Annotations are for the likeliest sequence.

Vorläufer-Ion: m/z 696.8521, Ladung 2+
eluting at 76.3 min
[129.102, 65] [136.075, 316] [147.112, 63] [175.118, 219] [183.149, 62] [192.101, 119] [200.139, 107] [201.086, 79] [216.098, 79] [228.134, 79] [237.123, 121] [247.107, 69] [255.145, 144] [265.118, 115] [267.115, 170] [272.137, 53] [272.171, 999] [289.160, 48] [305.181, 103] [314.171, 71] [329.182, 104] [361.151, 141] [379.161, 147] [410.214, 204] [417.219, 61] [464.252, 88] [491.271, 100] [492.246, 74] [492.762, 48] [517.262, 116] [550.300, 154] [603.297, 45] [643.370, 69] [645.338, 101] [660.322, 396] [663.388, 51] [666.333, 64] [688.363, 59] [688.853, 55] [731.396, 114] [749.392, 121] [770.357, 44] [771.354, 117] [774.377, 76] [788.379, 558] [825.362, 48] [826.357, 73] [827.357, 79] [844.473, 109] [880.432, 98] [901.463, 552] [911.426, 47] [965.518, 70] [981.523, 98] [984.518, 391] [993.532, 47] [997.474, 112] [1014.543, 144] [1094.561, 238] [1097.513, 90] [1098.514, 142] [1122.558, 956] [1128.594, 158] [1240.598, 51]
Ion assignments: [(136.075, "Y immonium"), (175.118, "y1"), (237.123, "a2"), (247.107, "b2-H2O"), (265.118, "b2"), (272.137, "y2-NH3"), (289.160, "y2"), (329.182, "TNL internal"), (361.151, "b3-H2O"), (379.161, "b3"), (417.219, "y3"), (464.252, "a4"), (492.246, "b4"), (603.297, "y4"), (660.322, "y5"), (771.354, "y6-NH3"), (788.379, "y6"), (901.463, "y7"), (1014.543, "y8"), (1128.594, "y9")]
Likeliest peptide: YTNLLQGWQNR (confidence 99%)
Elemental formula: C62H93N19O18 | Calculated monoisotopic mass: 1391.6946 Da | Error: -3.6 ppm | Explained intensity: 36% | Bonds covered: 9 of 10 | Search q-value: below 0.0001 | Taxon: Homo sapiens | Measured neutral mass: 1391.690 Da | Residues the ladder does not order: Y1-T2

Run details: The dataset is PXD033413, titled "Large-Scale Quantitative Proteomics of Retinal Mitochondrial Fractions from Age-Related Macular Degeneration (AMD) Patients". Taxonomy: Homo sapiens. Conditions of this sample: material: retinal pigment epithelium, organelle-enriched fraction; clinical group: early AMD (Minnesota Grading System stage 2). The proteins underwent trypsin digestion. Spectra were acquired on Orbitrap Fusion Lumos.